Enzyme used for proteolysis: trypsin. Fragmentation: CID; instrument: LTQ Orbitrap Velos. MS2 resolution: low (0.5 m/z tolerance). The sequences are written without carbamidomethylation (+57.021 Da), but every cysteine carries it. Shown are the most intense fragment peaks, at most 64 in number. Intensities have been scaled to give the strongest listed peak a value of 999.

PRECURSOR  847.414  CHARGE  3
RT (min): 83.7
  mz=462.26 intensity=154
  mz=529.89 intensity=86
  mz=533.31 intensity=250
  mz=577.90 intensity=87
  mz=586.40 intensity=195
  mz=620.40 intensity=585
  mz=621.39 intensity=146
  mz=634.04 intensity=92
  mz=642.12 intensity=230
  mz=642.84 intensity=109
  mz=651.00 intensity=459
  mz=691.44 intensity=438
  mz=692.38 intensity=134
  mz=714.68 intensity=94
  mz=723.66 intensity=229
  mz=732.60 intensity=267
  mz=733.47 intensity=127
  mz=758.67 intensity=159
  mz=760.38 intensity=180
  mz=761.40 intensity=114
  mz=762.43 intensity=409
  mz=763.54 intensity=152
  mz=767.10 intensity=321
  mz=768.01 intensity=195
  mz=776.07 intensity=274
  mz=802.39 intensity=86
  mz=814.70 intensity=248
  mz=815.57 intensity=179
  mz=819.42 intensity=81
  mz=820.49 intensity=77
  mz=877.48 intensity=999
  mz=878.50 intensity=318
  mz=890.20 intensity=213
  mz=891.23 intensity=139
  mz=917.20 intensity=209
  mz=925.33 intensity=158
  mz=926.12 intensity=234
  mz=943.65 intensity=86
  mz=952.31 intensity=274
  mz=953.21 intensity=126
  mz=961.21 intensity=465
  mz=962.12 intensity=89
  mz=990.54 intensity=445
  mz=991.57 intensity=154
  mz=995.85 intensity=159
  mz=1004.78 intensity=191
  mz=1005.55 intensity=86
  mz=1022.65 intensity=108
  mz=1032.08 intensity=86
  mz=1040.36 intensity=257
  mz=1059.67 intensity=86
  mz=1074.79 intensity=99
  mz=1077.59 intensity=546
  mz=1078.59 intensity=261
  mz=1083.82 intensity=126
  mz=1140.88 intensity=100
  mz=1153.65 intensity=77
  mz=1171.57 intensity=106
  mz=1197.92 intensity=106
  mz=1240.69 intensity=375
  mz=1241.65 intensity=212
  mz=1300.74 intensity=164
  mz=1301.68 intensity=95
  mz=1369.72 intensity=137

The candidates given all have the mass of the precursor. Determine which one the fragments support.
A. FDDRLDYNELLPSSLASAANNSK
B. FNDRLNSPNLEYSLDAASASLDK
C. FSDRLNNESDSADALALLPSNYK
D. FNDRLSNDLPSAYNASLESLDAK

Option B: FNDRLNSPNLEYSLDAASASLDK. Count the b and y ions that match: 11 for A, 26 for B, 5 for C and 6 for D.

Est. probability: 99%
Peaks accounted for: {"y4": 462.26, "b9(2+)": 529.89, "y5 or b4": 533.31, "b10(2+)": 586.40, "y6": 620.40, "y6 isotope": 621.39, "b11(2+)": 651.00, "y7": 691.44, "y7 isotope": 692.38, "b12(2+)": 732.60, "b6": 760.38, "b6 isotope": 761.40, "y8": 762.43, "y8 isotope": 763.54, "b13-H2O(2+)": 767.10, "b13(2+)": 776.07, "a7": 819.42, "y9": 877.48, "y9 isotope": 878.50, "b15(2+)": 890.20, "b17(2+)": 961.21, "y10": 990.54, "y10 isotope": 991.57, "y19(2+) or b18(2+)": 1004.78, "y11": 1077.59, "y11 isotope": 1078.59, "b20(2+)": 1083.82, "b10-H2O": 1153.65, "b10": 1171.57, "y12": 1240.69, "y12 isotope": 1241.65, "b11": 1300.74, "b11 isotope": 1301.68, "y13": 1369.72}